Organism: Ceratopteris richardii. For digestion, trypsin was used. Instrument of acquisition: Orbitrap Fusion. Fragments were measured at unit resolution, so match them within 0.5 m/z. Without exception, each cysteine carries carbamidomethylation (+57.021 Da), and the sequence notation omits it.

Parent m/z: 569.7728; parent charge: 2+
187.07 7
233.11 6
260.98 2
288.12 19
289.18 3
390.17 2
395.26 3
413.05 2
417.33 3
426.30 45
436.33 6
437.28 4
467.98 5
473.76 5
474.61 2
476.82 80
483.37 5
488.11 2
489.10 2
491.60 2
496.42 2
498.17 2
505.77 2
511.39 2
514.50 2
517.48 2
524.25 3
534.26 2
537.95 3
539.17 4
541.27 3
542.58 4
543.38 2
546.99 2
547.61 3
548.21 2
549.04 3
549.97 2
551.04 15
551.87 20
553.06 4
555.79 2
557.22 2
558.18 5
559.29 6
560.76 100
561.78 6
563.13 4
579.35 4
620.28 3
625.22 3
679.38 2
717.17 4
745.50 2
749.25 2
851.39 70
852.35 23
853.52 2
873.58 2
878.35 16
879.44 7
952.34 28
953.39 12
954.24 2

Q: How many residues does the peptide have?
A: 10 residues.

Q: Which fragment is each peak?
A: 395.26: y3+ +YGR; 524.25: y4+ +E; 625.22: y5+ +T; 851.39: y7+ +PE; 426.30: y7++; 952.34: y8+ +T; 476.82: y8++; 187.07: b2+ +SV; 288.12: b3+ +T; 560.76: prec-H2O++; 852.35: y7+ M+1; 953.39: y8+ M+1

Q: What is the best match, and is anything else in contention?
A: SVTPETEYGR
How sure: 95%

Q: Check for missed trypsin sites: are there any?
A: Zero missed sites.

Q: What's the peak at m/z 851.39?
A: That peak, m/z 851.39, is y7+: the last 7 residues (PETEYGR), charge 1+.

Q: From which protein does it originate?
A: phosphoenolpyruvate carboxylase (KP509_37G026100, A0A8T2Q6K2), residues 751 to 760; the same sequence is also encoded elsewhere (other genes: 1).

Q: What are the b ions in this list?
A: b2 and b3.